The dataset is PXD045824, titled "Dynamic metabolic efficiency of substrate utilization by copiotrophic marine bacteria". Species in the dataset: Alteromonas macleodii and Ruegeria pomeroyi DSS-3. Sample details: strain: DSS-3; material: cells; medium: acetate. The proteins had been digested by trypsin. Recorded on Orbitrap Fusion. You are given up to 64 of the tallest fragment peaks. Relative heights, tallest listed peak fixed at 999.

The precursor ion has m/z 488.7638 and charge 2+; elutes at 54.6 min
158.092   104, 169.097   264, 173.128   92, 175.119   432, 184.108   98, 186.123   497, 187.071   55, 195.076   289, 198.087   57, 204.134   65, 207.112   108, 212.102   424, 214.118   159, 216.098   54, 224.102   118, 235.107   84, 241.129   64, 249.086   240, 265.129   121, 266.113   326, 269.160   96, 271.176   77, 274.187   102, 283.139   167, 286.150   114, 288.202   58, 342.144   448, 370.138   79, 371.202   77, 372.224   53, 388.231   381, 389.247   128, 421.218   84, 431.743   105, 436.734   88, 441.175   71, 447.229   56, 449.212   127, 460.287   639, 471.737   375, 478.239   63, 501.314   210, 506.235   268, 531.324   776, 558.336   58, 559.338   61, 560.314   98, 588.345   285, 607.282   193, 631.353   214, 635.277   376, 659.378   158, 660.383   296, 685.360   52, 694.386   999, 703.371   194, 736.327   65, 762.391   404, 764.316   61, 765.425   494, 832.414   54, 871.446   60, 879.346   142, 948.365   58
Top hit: NPAYAATLR [99%]
Modified residues: none | Molecular formula: C43H69N13O13 | Precursor mass error: -0.7 ppm | Cleavages seen: 8 of 8 | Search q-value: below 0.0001 | From protein: Glutathione hydrolase proenzyme (ggt, Q5LVR7) | Protein positions: 240-248
Marked peaks: 158.092: y1-NH3+ | 169.097: int PA | 175.119: y1+ | 184.108: a2+ | 195.076: b2-NH3+ | 207.112: int AY-CO | 212.102: b2+ | 235.107: int AY | 265.129: b3-H2O+ | 266.113: b3-NH3+ | 271.176: y2-NH3+ | 283.139: b3+ | 288.202: y2+ | 372.224: y3-NH3+ | 389.247: y3+ | 431.743: y8++ | 460.287: y4+ | 531.324: y5+ | 694.386: y6+ | 765.425: y7+